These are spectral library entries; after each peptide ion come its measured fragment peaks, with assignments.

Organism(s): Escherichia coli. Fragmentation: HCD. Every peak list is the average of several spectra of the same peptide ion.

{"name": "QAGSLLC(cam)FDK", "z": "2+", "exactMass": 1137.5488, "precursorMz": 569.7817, "peakList": [[83.0610, 6], [84.0450, 22, "imm Q-NH3"], [84.0815, 22, "imm K-NH3"], [86.0971, 100, "imm L/I"], [88.0399, 4, "imm D"], [101.0714, 21, "a1"], [102.0554, 6], [104.0533, 19], [110.0717, 11], [117.0662, 18, "internal GS-CO"], [120.0810, 59, "imm F"], [127.0867, 3], [129.0660, 6, "internal AG"], [129.1024, 26, "y1-H2O"], [130.0653, 3], [130.0864, 17, "y1-NH3"], [133.0432, 9, "imm C(cam)"], [136.0758, 9], [143.1180, 6], [145.0609, 6, "internal GS"], [147.1129, 31, "y1"], [154.0976, 21], [155.0816, 29], [155.1179, 4], [159.0765, 4], [161.0921, 5], [171.1129, 4], [172.1094, 22, "a2"], [173.1290, 8, "internal SL-CO"], [175.1190, 16], [179.0484, 5], [182.0925, 18, "b2-H2O"], [183.0766, 19, "b2-NH3"], [186.0902, 3], [187.0714, 4], [199.1806, 4], [200.1030, 12, "b2"], [201.0868, 4], [201.1234, 7, "internal SL"], [212.1030, 6], [213.0869, 6], [217.1370, 31], [226.1185, 4], [229.1181, 4], [234.1234, 9], [239.1139, 3, "b3-H2O"], [240.0978, 14, "b3-NH3"], [240.1341, 7, "internal GSL-H2O"], [244.1290, 4, "y2-H2O"], [245.1322, 6], [249.1232, 17], [251.1026, 15], [258.1439, 5, "internal GSL"], [262.1399, 23, "y2"], [274.1220, 8, "internal LC(cam)"], [277.1181, 9], [280.1113, 5, "internal C(cam)F-CO"], [288.2027, 7], [299.1349, 10], [308.1053, 4, "internal C(cam)F"], [309.1191, 21], [311.1714, 4], [326.1435, 4, "b4-H2O"], [327.1296, 21, "b4-NH3"], [360.1578, 5], [394.2057, 23], [394.7016, 5], [409.2081, 24, "y3"], [412.2184, 4], [422.2028, 13], [423.1325, 9, "internal C(cam)FD"], [436.2303, 5], [439.2308, 8, "b5-H2O"], [440.2129, 7, "b5-NH3"], [441.1995, 6], [537.3506, 9], [552.3146, 8, "b6-H2O"], [560.7765, 33, "p-H2O(2+)"], [575.3146, 8], [606.3358, 9], [682.3226, 37, "y5"], [690.3405, 9], [707.3341, 8], [712.3448, 5, "b7-H2O"], [735.3794, 5], [749.4330, 7], [762.3799, 4], [763.3848, 5], [778.3693, 9], [787.3939, 27], [795.4073, 14, "y6"], [864.4202, 13, "y7-H2O"], [876.4745, 4], [882.4381, 5, "y7"], [893.3970, 19], [939.4592, 21, "y8"], [974.4385, 5, "b9-H2O"], [977.5408, 3], [993.4616, 4, "y9-NH3"], [1010.4964, 5, "y9"]]}
Est. probability: 99%

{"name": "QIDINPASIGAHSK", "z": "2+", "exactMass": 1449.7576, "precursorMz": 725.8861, "peakList": [[110.0699, 22, "imm H"], [120.0797, 17], [129.1006, 26, "y1-H2O"], [136.0740, 27], [136.0848, 10], [147.1115, 12, "y1"], [169.0959, 10, "internal PA"], [175.1165, 24], [178.3213, 52], [196.1421, 30], [197.1260, 47], [201.1220, 18, "internal SI"], [205.0621, 23], [214.1524, 82, "a2"], [215.1368, 23], [224.1371, 23, "b2-H2O"], [225.1211, 15, "b2-NH3"], [226.1184, 10], [242.1472, 43, "b2"], [244.1631, 12], [249.1577, 29], [254.1486, 12], [296.1946, 12], [318.1446, 34], [324.1878, 15], [339.1624, 27, "b3-H2O"], [340.1476, 21, "b3-NH3"], [357.1739, 34, "b3"], [371.2016, 14, "y3"], [425.2370, 17, "y9-H2O(2+)"], [446.2207, 9], [463.2459, 30], [487.2964, 17], [499.2584, 29, "y5"], [562.3165, 15], [566.2851, 12, "b5-H2O"], [567.2783, 12, "b5-NH3"], [612.3429, 14, "y6"], [615.3502, 28], [646.3109, 18], [647.3022, 10], [699.3676, 19, "y7"], [716.8734, 40, "p-H2O(2+)"], [717.3702, 50, "p-NH3(2+)"], [728.4333, 43], [770.4112, 16, "y8"], [849.4525, 11, "y9-H2O"], [867.4599, 100, "y9"], [891.4969, 27], [904.4268, 18], [981.4984, 45, "y10"], [1005.5351, 48], [1094.5785, 23, "y11"], [1109.5334, 31], [1116.5707, 16], [1133.5841, 38], [1175.5663, 26], [1208.5840, 25], [1209.6038, 55, "y12"]]}
Est. probability: 99%

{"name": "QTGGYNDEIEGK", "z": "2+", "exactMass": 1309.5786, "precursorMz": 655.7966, "peakList": [[101.0710, 19, "a1"], [102.0550, 18, "imm E"], [110.0713, 33], [120.0809, 13], [129.0661, 7], [129.1024, 49, "y1-H2O"], [130.0864, 21, "y1-NH3"], [131.0817, 18, "internal TG-CO"], [136.0617, 8], [136.0758, 100, "imm Y"], [140.0708, 35], [141.1024, 4], [147.1129, 36, "y1"], [157.0973, 9], [157.1338, 8], [158.0926, 8], [159.0768, 14, "internal TG"], [169.0611, 5], [169.0973, 7], [175.1191, 34], [184.1081, 23], [185.0921, 32], [186.1237, 14, "y2-H2O"], [187.1081, 8, "y2-NH3"], [193.0974, 14], [195.0763, 24], [197.1286, 5], [202.1189, 15, "a2"], [204.1344, 81, "y2"], [212.1032, 17, "b2-H2O"], [213.0873, 14, "b2-NH3"], [215.1395, 8], [223.1081, 20], [224.1041, 9], [230.0775, 16, "internal ND"], [230.1135, 13, "b2"], [244.1659, 6], [245.0772, 10, "internal DE"], [250.1192, 5], [252.0981, 10], [270.1086, 11, "b3-NH3"], [299.1357, 9], [315.1664, 47, "y3-H2O"], [326.1458, 7, "b4-H2O"], [327.1300, 17, "b4-NH3"], [333.1770, 41, "y3"], [341.2191, 10], [359.1198, 22, "internal NDE"], [393.1416, 6, "internal YND"], [446.2616, 21, "y4"], [462.1992, 11], [472.2051, 7, "internal NDEI"], [557.2948, 7, "y5-H2O"], [575.3061, 13, "y5"], [603.2534, 6, "b6-H2O"], [690.3317, 15, "y6"], [718.2793, 18, "b7-H2O"], [719.2712, 8, "b7-NH3"], [787.3505, 8, "y7-NH3"], [804.3747, 23, "y7"], [819.3319, 7], [847.3212, 23, "b8-H2O"], [960.4105, 6, "b9-H2O"], [1081.4843, 14, "y10"]]}
Est. probability: 99%

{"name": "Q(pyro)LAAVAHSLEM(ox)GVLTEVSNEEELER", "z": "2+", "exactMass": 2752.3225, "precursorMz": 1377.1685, "peakList": [[209.1035, 3], [225.0980, 6], [296.1619, 11, "b3"], [304.1620, 7, "y2"], [339.2017, 7, "a4"], [367.1980, 42, "b4"], [367.2431, 3], [432.2189, 16], [438.2712, 12, "a5"], [466.2664, 40, "b5"], [467.2165, 2], [537.3046, 21, "b6"], [561.2637, 14], [598.2627, 5], [646.3677, 21, "a7"], [674.3624, 62, "b7"], [690.3058, 16], [733.3994, 6, "a8"], [743.3802, 10, "b8-H2O"], [754.3555, 3], [761.3945, 44, "b8"], [786.3914, 40], [819.3482, 9], [825.3882, 7], [856.4645, 25, "b9-H2O"], [874.4744, 25, "b9"], [933.3952, 9], [975.5373, 3, "a10"], [1003.5234, 60, "b10"], [1020.4224, 51], [1055.4303, 9], [1056.4194, 7], [1099.5100, 6], [1108.5105, 39], [1119.4885, 33], [1134.5612, 41], [1144.0281, 17], [1191.5830, 25], [1229.0830, 6], [1248.5306, 26], [1262.6608, 7], [1264.6143, 3], [1265.1053, 5, "y23(2+)"], [1290.6527, 48], [1349.5824, 51], [1351.6143, 3], [1354.6622, 8], [1355.1438, 7], [1359.1470, 7], [1360.6827, 3], [1367.6575, 47], [1368.1520, 100, "p-H2O(2+)"], [1403.7369, 25], [1462.6659, 60], [1486.7747, 7], [1504.7733, 8], [1559.8142, 3], [1561.7429, 17], [1600.7836, 6], [1615.8076, 6], [1618.7574, 63], [1633.8452, 12], [1696.8953, 3], [1697.9161, 9], [1732.9078, 16], [1733.8898, 15], [1734.8630, 5], [1749.7953, 49], [1860.8345, 3], [1878.8405, 40], [1965.9481, 9], [1966.9512, 22], [1991.9360, 36], [1992.9099, 31, "y17"], [1993.8828, 11, "y17 M+1"], [2060.9548, 5], [2062.9761, 10, "y18-NH3"], [2064.0078, 6, "y18-NH3 M+1"], [2078.9702, 74, "b20"], [2192.0264, 3], [2193.0691, 5], [2216.0198, 25], [2287.0623, 18], [2321.1069, 6], [2323.0684, 5], [2578.2656, 5], [2579.2024, 9, "b24"], [2580.1316, 3]]}
Est. probability: 99%